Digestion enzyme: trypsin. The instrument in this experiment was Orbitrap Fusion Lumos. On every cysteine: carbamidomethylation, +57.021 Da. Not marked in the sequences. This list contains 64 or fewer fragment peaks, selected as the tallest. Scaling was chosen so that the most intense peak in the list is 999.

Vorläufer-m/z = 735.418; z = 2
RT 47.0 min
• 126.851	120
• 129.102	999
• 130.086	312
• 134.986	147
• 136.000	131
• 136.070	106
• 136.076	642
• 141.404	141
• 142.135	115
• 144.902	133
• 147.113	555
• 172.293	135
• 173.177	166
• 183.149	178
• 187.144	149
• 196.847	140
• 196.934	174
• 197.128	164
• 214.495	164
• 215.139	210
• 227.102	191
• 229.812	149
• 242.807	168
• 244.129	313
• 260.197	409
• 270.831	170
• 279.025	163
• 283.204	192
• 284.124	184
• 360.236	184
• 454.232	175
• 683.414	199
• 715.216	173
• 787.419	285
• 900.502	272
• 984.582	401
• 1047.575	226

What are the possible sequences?
KDELSTLLFYIK
ID confidence: 0.99

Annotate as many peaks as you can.
129.102 (y1-H2O), 130.086 (y1-NH3), 136.076 (immonium Y), 147.113 (y1), 187.144 (internal TL-CO), 197.128 (internal TL-H2O), 215.139 (internal TL), 227.102 (b2-NH3), 244.129 (b2), 260.197 (y2), 683.414 (y5), 787.419 (b7), 900.502 (b8), 984.582 (y8), 1047.575 (b9)